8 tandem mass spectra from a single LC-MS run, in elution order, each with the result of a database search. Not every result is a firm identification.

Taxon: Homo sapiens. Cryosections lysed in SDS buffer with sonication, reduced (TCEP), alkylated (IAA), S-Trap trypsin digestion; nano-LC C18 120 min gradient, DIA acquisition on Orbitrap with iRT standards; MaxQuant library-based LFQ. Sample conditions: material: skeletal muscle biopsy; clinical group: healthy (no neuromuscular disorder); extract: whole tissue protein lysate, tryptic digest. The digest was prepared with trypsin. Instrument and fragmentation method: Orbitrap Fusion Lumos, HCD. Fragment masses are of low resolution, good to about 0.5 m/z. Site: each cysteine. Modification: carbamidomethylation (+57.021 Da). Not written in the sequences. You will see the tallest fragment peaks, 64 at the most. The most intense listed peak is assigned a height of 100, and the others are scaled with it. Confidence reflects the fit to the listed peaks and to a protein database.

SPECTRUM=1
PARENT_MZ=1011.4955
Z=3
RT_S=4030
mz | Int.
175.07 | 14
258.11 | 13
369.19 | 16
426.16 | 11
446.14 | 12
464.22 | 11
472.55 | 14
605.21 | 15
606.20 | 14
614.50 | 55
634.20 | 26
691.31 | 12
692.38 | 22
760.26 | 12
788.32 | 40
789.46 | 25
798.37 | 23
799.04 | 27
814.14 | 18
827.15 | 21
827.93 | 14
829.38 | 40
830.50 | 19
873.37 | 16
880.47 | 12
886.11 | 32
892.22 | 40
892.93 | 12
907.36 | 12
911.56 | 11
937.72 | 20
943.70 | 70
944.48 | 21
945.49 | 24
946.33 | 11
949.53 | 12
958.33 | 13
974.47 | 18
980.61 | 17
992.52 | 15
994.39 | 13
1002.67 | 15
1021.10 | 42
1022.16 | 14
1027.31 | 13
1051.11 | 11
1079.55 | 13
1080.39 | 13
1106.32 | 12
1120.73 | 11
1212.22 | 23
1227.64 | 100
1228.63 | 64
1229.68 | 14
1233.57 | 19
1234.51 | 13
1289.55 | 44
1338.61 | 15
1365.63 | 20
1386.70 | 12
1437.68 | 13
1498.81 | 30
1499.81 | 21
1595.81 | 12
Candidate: GFPGPPGPDGLP[+15.9949]GSMGPP[+15.9949]GTPSVDHGFLVTR (unlikely, 35%)
Interpreted peaks:
| m/z | ion |
|---|---|
| 175.07 | y1 |
| 692.38 | y6 |
| 829.38 | y7 |
| 944.48 | y8 |
| 1227.64 | y11 |
| 614.50 | y11(2+) |
| 1498.81 | y14 |
| 1595.81 | y15 |
| 798.37 | y15(2+) |
| 827.15 | y16(2+) |
| 892.93 | y17(2+) |
| 1021.10 | y20(2+) |
| 1106.32 | y22(2+) |
| 1212.22 | y24(2+) |
| 1289.55 | y26(2+) |
| 943.70 | y29(3+) |
| 992.52 | b11 |
| 691.31 | b15(2+) |
| 1437.68 | b16 |
| 258.11 | y2-H2O |
| 974.47 | b11-H2O |
| 830.50 | y7 iso1 |
| 1228.63 | y11 iso1 |
| 1499.81 | y14 iso1 |

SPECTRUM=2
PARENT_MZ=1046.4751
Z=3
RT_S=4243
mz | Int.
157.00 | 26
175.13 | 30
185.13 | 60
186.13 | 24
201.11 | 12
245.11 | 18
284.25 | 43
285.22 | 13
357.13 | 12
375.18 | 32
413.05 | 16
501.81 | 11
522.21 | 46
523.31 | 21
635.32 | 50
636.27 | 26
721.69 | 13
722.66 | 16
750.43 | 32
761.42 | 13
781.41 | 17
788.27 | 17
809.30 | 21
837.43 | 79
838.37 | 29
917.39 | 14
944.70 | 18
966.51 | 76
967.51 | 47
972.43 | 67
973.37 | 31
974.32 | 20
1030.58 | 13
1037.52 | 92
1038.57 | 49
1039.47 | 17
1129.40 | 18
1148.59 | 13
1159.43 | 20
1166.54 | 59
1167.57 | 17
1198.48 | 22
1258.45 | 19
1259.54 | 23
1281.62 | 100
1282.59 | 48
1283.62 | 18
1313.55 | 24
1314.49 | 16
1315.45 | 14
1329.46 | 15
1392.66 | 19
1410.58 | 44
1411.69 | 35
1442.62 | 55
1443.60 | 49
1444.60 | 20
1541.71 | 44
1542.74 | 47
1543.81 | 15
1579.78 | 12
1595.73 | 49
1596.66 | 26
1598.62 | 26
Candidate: ALVLDCHYPEDEVGQEDEAESDIFSIR with an M+1 precursor (probable, 90%)
Cleavages seen: 20 of 26
Organism: Homo sapiens
Interpreted peaks:
| m/z | ion |
|---|---|
| 175.13 | y1 |
| 375.18 | y3 |
| 522.21 | y4 |
| 635.32 | y5 |
| 750.43 | y6 |
| 837.43 | y7 |
| 966.51 | y8 |
| 1037.52 | y9 |
| 1166.54 | y10 |
| 1281.62 | y11 |
| 1410.58 | y12 |
| 1595.73 | y14 |
| 185.13 | b2 |
| 284.25 | b3 |
| 809.30 | b7 |
| 972.43 | b8 |
| 1198.48 | b10 |
| 1313.55 | b11 |
| 1442.62 | b12 |
| 721.69 | b12(2+) |
| 1541.71 | b13 |
| 1598.62 | b14 |
| 357.13 | y3-H2O |
| 1148.59 | y10-H2O |
| 1392.66 | y12-H2O |
| 781.41 | a7 |
| 523.31 | y4 iso1 |
| 636.27 | y5 iso1 |
| 838.37 | y7 iso1 |
| 967.51 | y8 iso1 |
| 973.37 | b8 iso1 |
| 1038.57 | y9 iso1 |
| 1167.57 | y10 iso1 |
| 1282.59 | y11 iso1 |
| 1314.49 | b11 iso1 |
| 1411.69 | y12 iso1 |
| 1443.60 | b12 iso1 |
| 1542.74 | b13 iso1 |
| 1596.66 | y14 iso1 |

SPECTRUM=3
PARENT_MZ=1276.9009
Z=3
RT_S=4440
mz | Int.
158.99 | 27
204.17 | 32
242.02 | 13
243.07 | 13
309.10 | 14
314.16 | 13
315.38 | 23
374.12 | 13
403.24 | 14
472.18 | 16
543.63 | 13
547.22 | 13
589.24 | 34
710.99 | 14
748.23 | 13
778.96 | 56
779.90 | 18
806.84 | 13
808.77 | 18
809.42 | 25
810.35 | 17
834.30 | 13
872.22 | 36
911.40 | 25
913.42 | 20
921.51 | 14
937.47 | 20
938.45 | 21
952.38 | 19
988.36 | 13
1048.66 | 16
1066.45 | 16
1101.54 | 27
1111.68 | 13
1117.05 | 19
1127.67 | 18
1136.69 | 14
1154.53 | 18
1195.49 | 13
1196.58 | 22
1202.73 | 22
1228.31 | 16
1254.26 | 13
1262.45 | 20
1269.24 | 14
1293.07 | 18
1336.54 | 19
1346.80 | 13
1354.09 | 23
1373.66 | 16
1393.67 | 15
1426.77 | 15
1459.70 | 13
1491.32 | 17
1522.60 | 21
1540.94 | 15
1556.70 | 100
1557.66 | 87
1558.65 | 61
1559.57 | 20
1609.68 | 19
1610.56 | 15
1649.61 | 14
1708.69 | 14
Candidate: GQGEYSGSWSHGFEVVGGYTWPSGNTYQGYWAQGK with an M+1 precursor (possible, 45%); else GQGEYSGSWSHGFEVVGGYTWPSGNTYQ[+0.9840]GYWAQGK (possible, 40%)
A deamidated peptide is hard to tell from a heavier isotope of the unmodified one.
Organism: Homo sapiens
Interpreted peaks, assuming the first:
| m/z | ion |
|---|---|
| 204.17 | y2 |
| 403.24 | y4 |
| 589.24 | y5 |
| 809.42 | y7 |
| 937.47 | y8 |
| 1459.70 | y13 |
| 1556.70 | y14 |
| 778.96 | y14(2+) |
| 872.22 | y15(2+) |
| 952.38 | b9 |
| 911.40 | b18(2+) |
| 1136.69 | b21(2+) |
| 314.16 | y3-H2O |
| 1101.54 | y20-H2O(2+) |
| 748.23 | b8-H2O |
| 1127.67 | b21-H2O(2+) |
| 158.99 | W immonium |
| 810.35 | y7 iso1 |
| 1557.66 | y14 iso1 |

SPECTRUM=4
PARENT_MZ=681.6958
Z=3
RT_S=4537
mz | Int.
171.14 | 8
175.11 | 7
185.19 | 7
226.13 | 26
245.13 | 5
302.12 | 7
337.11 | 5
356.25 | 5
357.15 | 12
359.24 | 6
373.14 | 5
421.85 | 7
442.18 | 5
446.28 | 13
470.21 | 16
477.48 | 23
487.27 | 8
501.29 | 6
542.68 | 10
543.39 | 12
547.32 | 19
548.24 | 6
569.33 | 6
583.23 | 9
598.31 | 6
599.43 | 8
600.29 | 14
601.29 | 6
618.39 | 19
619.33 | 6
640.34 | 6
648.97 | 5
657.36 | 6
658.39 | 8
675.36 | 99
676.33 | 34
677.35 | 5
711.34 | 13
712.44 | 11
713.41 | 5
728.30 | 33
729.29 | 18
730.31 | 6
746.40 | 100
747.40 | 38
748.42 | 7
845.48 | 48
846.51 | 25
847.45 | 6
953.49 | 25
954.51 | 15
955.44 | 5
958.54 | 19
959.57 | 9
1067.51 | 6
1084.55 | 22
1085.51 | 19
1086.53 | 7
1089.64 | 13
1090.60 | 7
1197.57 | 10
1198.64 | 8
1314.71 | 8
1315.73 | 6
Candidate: VAMANIQ[+0.9840]PQMLVAGATSIAR (possible, 50%); else VAMANIQPQ[+0.9840]MLVAGATSIAR (unlikely, 35%); else VAMANIQPQMLVAGATSIAR with an M+1 precursor (unlikely, 5%)
Organism: Homo sapiens
Interpreted peaks, assuming the first:
| m/z | ion |
|---|---|
| 175.11 | y1 |
| 359.24 | y3 |
| 446.28 | y4 |
| 547.32 | y5 |
| 618.39 | y6 |
| 675.36 | y7 |
| 746.40 | y8 |
| 845.48 | y9 |
| 958.54 | y10 |
| 1089.64 | y11 |
| 1314.71 | y13 |
| 171.14 | b2 |
| 302.12 | b3 |
| 373.14 | b4 |
| 487.27 | b5 |
| 600.29 | b6 |
| 543.39 | b10(2+) |
| 1198.64 | b11 |
| 657.36 | y7-H2O |
| 648.97 | y13-H2O(2+) |
| 470.21 | b5-NH3 |
| 583.23 | b6-NH3 |
| 711.34 | b7-H2O |
| 1067.51 | b10-H2O |
| 640.34 | b12-H2O(2+) |
| 548.24 | y5 iso1 |
| 619.33 | y6 iso1 |
| 676.33 | y7 iso1 |
| 747.40 | y8 iso1 |
| 846.51 | y9 iso1 |
| 959.57 | y10 iso1 |
| 1090.60 | y11 iso1 |
| 1315.73 | y13 iso1 |

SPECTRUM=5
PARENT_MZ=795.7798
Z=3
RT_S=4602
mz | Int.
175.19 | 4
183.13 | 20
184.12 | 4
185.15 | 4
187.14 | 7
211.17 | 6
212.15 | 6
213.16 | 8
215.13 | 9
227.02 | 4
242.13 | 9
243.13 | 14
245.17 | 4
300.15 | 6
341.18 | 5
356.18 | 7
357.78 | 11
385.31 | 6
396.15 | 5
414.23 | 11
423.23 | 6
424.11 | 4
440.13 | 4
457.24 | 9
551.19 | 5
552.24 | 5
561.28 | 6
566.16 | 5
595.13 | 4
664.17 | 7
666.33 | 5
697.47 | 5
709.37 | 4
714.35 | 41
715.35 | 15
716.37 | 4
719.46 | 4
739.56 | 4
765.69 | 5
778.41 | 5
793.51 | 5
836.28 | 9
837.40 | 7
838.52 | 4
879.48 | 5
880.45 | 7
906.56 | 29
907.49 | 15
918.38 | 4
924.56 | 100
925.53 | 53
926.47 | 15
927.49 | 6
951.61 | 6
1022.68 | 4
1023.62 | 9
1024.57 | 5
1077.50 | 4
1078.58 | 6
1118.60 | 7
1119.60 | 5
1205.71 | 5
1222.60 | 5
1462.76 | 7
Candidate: LELKPPDIPDSR[+0.9840]VPIPTMPIR (probable, 90%)
Precursor error: +1.6 ppm
Cleavages seen: 13 of 20
Organism: Homo sapiens
Interpreted peaks:
| m/z | ion |
|---|---|
| 175.19 | y1 |
| 385.31 | y3 |
| 714.35 | y6 |
| 357.78 | y6(2+) |
| 414.23 | y7(2+) |
| 924.56 | y8 |
| 1023.62 | y9 |
| 951.61 | y17(2+) |
| 243.13 | b2 |
| 356.18 | b3 |
| 793.51 | b7 |
| 906.56 | b8 |
| 1118.60 | b10 |
| 1205.71 | b11 |
| 836.28 | b15(2+) |
| 697.47 | y6-NH3 |
| 1462.76 | y13-NH3 |
| 215.13 | a2 |
| 715.35 | y6 iso1 |
| 925.53 | y8 iso1 |
| 1024.57 | y9 iso1 |
| 1119.60 | b10 iso1 |

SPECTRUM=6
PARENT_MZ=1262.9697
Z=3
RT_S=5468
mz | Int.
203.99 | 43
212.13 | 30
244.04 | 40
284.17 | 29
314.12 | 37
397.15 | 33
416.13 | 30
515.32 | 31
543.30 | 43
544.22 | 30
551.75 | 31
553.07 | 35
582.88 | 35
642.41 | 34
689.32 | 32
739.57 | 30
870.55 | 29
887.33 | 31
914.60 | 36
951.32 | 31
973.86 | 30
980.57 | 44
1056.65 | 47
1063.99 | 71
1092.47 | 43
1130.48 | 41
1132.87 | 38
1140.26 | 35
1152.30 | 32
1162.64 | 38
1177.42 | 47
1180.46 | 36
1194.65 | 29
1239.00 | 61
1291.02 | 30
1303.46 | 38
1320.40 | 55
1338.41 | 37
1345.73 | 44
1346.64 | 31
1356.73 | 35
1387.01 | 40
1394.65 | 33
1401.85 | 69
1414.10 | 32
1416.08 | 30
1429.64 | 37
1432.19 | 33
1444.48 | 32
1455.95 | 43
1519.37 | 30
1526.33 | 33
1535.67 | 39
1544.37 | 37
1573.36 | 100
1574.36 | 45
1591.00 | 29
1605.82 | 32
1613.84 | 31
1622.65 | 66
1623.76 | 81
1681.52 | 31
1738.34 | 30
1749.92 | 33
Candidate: none found

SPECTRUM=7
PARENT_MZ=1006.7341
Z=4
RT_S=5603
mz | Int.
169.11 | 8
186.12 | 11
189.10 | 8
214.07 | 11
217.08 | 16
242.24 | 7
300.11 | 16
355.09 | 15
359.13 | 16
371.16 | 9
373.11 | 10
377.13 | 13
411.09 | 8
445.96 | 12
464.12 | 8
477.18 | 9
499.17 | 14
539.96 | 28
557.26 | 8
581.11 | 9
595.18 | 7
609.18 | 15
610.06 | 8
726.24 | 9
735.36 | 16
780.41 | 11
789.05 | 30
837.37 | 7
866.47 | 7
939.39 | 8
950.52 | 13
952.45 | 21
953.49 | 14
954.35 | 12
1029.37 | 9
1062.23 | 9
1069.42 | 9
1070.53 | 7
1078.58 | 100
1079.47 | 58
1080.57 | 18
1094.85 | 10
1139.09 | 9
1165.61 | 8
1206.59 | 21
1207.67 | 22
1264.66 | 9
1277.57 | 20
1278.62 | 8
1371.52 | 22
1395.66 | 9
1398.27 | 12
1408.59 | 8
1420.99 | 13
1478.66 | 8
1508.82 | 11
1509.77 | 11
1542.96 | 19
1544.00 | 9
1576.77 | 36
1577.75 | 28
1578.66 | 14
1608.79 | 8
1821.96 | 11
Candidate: DTCSYVNVEDVSGAISHLSLGEIPAMAQPFVSSEERK with an M+1 precursor (probable, 85%)
Cleavages seen: 15 of 36
Organism: Homo sapiens
Interpreted peaks:
| m/z | ion |
|---|---|
| 735.36 | y6 |
| 1078.58 | y9 |
| 539.96 | y9(2+) |
| 1206.59 | y10 |
| 1277.57 | y11 |
| 1576.77 | y14 |
| 789.05 | y14(2+) |
| 866.47 | y24(3+) |
| 1371.52 | y26(2+) |
| 1420.99 | y27(2+) |
| 1478.66 | y28(2+) |
| 1542.96 | y29(2+) |
| 1062.23 | y30(3+) |
| 217.08 | b2 |
| 377.13 | b3 |
| 464.12 | b4 |
| 726.24 | b6 |
| 939.39 | b8 |
| 359.13 | b3-H2O |
| 609.18 | b5-H2O |
| 189.10 | a2 |
| 1408.59 | b13-H2O or y12 |
| 610.06 | b5-H2O iso1 |
| 1079.47 | y9 iso1 |
| 1278.62 | y11 iso1 |
| 1577.75 | y14 iso1 |

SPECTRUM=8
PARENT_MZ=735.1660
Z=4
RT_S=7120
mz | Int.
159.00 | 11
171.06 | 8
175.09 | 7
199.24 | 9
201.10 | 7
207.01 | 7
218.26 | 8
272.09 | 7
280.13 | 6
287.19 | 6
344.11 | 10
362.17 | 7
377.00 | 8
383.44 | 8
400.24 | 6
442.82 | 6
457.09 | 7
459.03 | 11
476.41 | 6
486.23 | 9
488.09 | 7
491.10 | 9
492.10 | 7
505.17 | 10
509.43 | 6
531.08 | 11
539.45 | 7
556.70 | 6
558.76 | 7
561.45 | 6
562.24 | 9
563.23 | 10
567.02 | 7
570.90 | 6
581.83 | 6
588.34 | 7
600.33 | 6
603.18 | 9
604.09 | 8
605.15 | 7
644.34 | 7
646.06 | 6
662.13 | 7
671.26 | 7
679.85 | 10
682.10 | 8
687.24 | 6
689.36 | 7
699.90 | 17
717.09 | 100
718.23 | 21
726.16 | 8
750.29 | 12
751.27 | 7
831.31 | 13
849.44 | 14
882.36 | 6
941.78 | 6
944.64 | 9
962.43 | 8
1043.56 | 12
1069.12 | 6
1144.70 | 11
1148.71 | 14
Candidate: KLPMIDFVVTLVATFLWLVSTSAWAK with an M+1 precursor (probable, 90%)
Cleavages seen: 9 of 25
Organism: Homo sapiens
Interpreted peaks:
| m/z | ion |
|---|---|
| 218.26 | y2 |
| 562.24 | y5 |
| 750.29 | y7 |
| 849.44 | y8 |
| 962.43 | y9 |
| 1148.71 | y10 |
| 944.64 | b8 |
| 1043.56 | b9 |
| 1144.70 | b10 |
| 201.10 | y2-NH3 |
| 831.31 | y8-H2O or y15-H2O(2+) |
| 159.00 | W immonium |
| 751.27 | y7 iso1 |